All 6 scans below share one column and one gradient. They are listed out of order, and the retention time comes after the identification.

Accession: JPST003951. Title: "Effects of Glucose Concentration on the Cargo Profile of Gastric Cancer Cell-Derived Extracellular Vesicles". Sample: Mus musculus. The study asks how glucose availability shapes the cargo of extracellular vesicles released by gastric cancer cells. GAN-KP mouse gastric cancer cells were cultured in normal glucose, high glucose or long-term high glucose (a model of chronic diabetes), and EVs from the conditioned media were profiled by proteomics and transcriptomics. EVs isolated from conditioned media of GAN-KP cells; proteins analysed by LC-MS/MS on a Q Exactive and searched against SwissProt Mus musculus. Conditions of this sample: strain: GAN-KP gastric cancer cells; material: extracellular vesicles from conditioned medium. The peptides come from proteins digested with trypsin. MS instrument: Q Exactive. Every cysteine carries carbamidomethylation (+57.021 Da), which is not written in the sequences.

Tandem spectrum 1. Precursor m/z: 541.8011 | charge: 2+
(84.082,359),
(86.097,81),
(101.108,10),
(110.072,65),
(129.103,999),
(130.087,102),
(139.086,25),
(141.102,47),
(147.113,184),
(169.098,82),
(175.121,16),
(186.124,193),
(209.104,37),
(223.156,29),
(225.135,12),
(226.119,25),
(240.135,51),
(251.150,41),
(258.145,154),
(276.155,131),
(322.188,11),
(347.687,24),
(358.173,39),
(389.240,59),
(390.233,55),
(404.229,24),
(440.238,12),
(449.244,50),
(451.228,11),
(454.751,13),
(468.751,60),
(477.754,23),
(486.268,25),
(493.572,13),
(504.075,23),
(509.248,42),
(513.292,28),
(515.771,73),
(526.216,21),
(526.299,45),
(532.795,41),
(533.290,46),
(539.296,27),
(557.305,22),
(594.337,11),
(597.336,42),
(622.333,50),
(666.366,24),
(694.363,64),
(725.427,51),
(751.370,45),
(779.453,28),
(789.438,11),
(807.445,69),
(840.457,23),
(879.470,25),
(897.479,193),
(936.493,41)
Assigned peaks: 84.08 [imm. K-NH3], 86.10 [imm. L/I], 101.11 [imm. K], 110.07 [imm. H], 129.10 [y1-H2O], 130.09 [y1-NH3], 147.11 [y1], 169.10 [b2-NH3], 186.12 [b2], 209.10 [int AH], 223.16 [int HI-CO], 225.14 [b3-H2O], 226.12 [b3-NH3], 251.15 [int HI], 258.15 [y2-H2O], 276.16 [y2], 322.19 [int AHI], 347.69 [b7 2+], 358.17 [b4], 389.24 [y3], 404.23 [b8 2+], 440.24 [y8-H2O 2+], 449.24 [y8 2+], 451.23 [int AHIE], 468.75 [b9 2+], 486.27 [b5], 513.29 [y9 2+], 526.30 [y4], 532.80 [p-H2O 2+], 533.29 [p-NH3 2+], 539.30 [b6-H2O], 557.31 [b6], 597.34 [y5], 666.37 [a7], 694.36 [b7], 725.43 [y6], 779.45 [a8], 789.44 [b8-H2O], 807.45 [b8], 840.46 [y7], 879.47 [y8-H2O], 897.48 [y8], 936.49 [b9]
Likeliest peptide: GKGDKAHIEK
Certainty: 0.99
Eluted at 4.8 min

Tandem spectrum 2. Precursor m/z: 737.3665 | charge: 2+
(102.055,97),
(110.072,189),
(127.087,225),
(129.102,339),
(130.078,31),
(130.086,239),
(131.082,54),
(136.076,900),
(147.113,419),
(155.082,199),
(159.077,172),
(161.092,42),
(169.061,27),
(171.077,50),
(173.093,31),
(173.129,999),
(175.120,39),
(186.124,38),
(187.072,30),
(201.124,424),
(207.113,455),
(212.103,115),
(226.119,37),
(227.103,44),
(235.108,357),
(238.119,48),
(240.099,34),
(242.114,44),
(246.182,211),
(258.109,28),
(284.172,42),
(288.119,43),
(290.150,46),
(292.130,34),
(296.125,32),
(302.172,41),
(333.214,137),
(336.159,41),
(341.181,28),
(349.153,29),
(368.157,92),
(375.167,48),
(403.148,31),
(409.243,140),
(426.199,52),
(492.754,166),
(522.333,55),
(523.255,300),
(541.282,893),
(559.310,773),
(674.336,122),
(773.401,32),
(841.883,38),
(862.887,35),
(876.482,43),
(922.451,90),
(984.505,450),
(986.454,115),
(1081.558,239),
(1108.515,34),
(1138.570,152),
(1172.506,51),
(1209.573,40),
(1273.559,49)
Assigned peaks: 102.06 [imm. E], 127.09 [int GP-CO], 129.10 [y1-H2O], 130.09 [y1-NH3], 131.08 [int TG-CO], 136.08 [imm. Y], 147.11 [y1], 155.08 [int GP], 159.08 [int TG], 173.09 [int AT], 207.11 [a2], 212.10 [int PN], 227.10 [int PE], 235.11 [b2], 246.18 [y2], 333.21 [y3], 336.16 [b3], 375.17 [b4-H2O], 426.20 [int PNVD], 492.75 [y9 2+], 523.26 [int PPNVD], 541.28 [y10 2+], 559.31 [y5], 674.34 [y6], 773.40 [y7], 984.51 [y9], 1081.56 [y10], 1138.57 [y11]
Likeliest peptide: YATGPPNVDPESVK
Certainty: 0.99
Eluted at 23.4 min

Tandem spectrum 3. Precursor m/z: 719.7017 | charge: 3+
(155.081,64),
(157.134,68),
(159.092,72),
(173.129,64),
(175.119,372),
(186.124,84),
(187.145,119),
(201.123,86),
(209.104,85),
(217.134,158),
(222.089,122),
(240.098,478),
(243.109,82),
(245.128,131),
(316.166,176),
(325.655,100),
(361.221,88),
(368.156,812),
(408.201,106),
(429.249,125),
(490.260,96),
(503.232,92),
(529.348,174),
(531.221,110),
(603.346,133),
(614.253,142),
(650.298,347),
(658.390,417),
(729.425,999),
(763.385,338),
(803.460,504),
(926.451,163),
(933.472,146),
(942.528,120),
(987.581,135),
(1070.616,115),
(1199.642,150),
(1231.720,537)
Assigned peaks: 175.12 [y1], 222.09 [b2-H2O], 240.10 [b2], 243.11 [int QN], 368.16 [b3], 529.35 [y4], 531.22 [b4], 614.25 [b5-H2O], 658.39 [y5], 729.43 [y6], 1199.64 [y10]
Likeliest peptide: (pyro)-QQQYTLNVEQNVAEQLLR
Certainty: 0.99
Further peaks fit a co-eluting peptide: AHQANQLYPFAISLIESVR [z=3] - 209.10 [b2], 361.22 [y3], 408.20 [b4], 490.26 [y4], 603.35 [y5], 650.30 [b6], 763.39 [b7], 803.46 [y7], 926.45 [b8], 987.58 [y9]
Eluted at 66.2 min

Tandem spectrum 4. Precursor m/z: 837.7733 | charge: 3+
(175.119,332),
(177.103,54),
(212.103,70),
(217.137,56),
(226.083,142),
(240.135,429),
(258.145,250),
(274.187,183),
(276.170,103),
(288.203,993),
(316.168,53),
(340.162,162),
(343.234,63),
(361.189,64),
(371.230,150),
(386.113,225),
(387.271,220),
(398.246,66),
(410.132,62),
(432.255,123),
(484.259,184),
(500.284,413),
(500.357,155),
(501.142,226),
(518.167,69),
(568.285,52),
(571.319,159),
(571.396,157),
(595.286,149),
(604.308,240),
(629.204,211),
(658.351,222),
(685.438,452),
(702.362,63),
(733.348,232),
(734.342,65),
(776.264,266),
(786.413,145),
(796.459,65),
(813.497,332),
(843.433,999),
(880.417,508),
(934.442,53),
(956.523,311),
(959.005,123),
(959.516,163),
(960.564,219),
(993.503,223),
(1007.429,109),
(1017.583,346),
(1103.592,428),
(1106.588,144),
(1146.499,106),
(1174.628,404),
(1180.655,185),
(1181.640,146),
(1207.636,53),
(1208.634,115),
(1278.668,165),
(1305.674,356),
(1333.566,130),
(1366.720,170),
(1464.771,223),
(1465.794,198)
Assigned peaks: 258.15 [y2-H2O], 276.17 [b2], 316.17 [b3-NH3], 432.26 [y3], 595.29 [b5], 604.31 [y5], 733.35 [y6], 880.42 [y7], 934.44 [b8], 959.01 [y17 2+], 993.50 [y8], 1106.59 [y9], 1207.64 [y10], 1278.67 [y11], 1464.77 [y13]
Likeliest peptide: FKGFDPNQISVATLLFEGDREK
Certainty: 0.99
Eluted at 60.4 min

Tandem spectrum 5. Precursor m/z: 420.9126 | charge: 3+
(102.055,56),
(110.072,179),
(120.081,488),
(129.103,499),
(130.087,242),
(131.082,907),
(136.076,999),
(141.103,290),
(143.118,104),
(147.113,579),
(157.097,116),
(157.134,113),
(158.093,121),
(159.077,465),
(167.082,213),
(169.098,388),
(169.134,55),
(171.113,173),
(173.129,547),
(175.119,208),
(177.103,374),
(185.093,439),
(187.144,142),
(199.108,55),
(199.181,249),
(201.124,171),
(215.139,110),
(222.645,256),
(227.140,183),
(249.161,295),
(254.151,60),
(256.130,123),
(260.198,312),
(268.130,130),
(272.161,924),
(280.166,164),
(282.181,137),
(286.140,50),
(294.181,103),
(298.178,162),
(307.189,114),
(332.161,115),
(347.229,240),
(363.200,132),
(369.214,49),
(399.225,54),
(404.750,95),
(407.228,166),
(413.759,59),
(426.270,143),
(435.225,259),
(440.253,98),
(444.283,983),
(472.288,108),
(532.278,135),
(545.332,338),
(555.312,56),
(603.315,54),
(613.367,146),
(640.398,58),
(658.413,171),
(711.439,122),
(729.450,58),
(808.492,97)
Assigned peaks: 129.10 [y1-H2O], 130.09 [y1-NH3], 131.08 [a2], 136.08 [imm. Y], 141.10 [int PA-CO], 147.11 [y1], 157.10 [int PS-CO], 159.08 [b2], 167.08 [int PS-H2O], 169.10 [int PA], 171.11 [int TP-CO], 173.13 [int SI-CO], 185.09 [int PS], 187.14 [int LT-CO], 199.11 [int TP], 201.12 [int SI], 215.14 [int LT], 222.65 [y4 2+], 254.15 [b3-H2O], 260.20 [y2], 268.13 [int TPS-H2O], 272.16 [b3], 280.17 [int PSI-H2O], 282.18 [int PAL], 286.14 [int TPS], 298.18 [int PSI], 332.16 [int YPA], 347.23 [y3], 399.23 [int LTPS], 404.75 [y8-H2O 2+], 407.23 [a4], 413.76 [y8 2+], 426.27 [y4-H2O], 435.23 [b4], 444.28 [y4], 532.28 [b5], 545.33 [y5], 603.32 [b6], 640.40 [y6-H2O], 658.41 [y6], 711.44 [y7-H2O], 729.45 [y7], 808.49 [y8-H2O]
Likeliest peptide: SALYPALTPSIK
Certainty: 0.99
Eluted at 39.7 min

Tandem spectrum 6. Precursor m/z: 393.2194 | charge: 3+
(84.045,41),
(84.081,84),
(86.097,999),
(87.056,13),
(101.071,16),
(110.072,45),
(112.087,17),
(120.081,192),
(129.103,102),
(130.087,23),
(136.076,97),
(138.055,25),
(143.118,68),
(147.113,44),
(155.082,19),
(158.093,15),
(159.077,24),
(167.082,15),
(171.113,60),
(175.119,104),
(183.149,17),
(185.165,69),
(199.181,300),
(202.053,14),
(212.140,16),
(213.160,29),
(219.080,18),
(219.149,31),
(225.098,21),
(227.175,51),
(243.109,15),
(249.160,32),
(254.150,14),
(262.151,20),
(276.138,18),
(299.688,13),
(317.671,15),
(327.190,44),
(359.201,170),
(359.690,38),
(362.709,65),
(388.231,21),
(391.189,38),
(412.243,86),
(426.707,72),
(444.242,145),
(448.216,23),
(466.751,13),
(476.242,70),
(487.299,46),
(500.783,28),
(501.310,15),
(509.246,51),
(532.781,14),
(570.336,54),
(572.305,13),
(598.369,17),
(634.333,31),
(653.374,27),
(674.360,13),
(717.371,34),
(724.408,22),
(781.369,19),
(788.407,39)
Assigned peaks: 84.08 [imm. K-NH3], 86.10 [imm. L/I], 112.09 [imm. R-NH3], 143.12 [int VA-CO], 158.09 [y1-NH3], 171.11 [int VA], 175.12 [y1], 185.17 [int IV-CO], 199.18 [a2], 213.16 [int IV], 219.08 [int AM(ox)], 227.18 [b2], 262.15 [y2], 276.14 [int M(ox)K], 317.67 [y5 2+], 359.20 [y3], 391.19 [y6 2+], 426.71 [y7 2+], 444.24 [y8-CH4SO 2+], 476.24 [y8 2+], 487.30 [y4], 500.78 [y9-CH4SO 2+], 532.78 [y9 2+], 570.34 [y5-CH4SO], 634.33 [y5], 717.37 [y6-CH4SO], 781.37 [y6], 788.41 [y7-CH4SO]
Likeliest peptide: LIVAM(ox)M(ox)KPSR
Certainty: 0.99
Eluted at 9.8 min